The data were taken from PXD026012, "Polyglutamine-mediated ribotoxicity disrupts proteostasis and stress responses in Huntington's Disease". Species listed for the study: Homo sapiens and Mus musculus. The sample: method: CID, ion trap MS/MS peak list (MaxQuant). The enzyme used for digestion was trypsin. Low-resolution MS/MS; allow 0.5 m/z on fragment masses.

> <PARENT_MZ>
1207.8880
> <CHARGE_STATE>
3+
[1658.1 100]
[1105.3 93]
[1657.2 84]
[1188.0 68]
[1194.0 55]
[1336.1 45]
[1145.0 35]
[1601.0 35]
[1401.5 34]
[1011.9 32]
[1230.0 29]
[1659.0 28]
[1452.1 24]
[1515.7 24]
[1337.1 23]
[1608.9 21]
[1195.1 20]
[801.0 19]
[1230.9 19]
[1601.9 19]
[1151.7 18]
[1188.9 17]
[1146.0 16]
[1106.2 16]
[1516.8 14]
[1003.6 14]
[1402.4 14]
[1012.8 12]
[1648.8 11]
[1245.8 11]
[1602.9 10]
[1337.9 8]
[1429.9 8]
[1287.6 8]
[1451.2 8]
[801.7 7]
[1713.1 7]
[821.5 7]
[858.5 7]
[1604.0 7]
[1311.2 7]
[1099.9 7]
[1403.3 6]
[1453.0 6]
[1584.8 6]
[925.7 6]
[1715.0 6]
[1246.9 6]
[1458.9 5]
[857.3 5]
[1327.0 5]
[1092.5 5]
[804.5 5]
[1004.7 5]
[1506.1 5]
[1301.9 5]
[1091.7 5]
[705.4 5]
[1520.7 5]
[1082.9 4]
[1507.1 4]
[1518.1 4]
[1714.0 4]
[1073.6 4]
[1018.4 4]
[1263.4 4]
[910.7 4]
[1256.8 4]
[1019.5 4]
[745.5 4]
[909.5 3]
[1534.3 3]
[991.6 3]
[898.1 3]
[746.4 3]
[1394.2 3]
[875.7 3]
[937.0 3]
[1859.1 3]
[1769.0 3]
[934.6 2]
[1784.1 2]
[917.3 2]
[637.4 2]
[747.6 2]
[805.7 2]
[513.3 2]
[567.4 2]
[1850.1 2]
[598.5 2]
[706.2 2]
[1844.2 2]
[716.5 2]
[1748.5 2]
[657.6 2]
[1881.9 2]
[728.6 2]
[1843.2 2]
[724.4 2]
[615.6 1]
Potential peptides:
* [Carbamyl]-EHPWEVMPDLYFYRDPEEIEKEEQAAAEK - 0.75
Neutral mass: 3620.642 Da
Fragment annotation: y9 at 1003.6, y14 at 1601.0, y14²⁺ at 801.0, y18²⁺ at 1091.7, y20²⁺ at 1230.0, y22²⁺ at 1336.1, y23²⁺ at 1401.5, y25²⁺ at 1515.7, y27²⁺ at 1657.2, y27³⁺ at 1105.3, b6 at 821.5, b15²⁺ at 1011.9, b22-H2O²⁺ at 1429.9, b19²⁺ or y11 at 1245.8, y9 13C at 1004.7, y14 13C at 1601.9